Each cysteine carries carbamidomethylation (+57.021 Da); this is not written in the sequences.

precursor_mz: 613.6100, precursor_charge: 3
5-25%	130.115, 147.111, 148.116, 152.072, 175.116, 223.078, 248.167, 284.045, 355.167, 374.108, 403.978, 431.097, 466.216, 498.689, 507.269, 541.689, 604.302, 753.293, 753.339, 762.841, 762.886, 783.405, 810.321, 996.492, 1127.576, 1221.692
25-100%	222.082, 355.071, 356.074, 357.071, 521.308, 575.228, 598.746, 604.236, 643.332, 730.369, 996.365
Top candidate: ADQGEHDENISPEQAAK (confidence 0.90)
PTMs: none
Molecular formula: C74H115N23O32
Theoretical neutral mass: 1837.8078 Da
Share of listed intensity explained: 34%
Bonds covered: 6 of 16
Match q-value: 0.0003
Order taken from the database: A1-Q3, G4-D7, E8-N9, P12-A16
Annotated peaks:
147.111 → y1+
498.689 → b9++
598.746 → b11++
643.332 → y6+
730.369 → y7+
753.293 → b7+
762.841 → y14++
996.365 → b9+

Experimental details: Protease: trypsin. For these measurements the instrument was TripleTOF 6600+.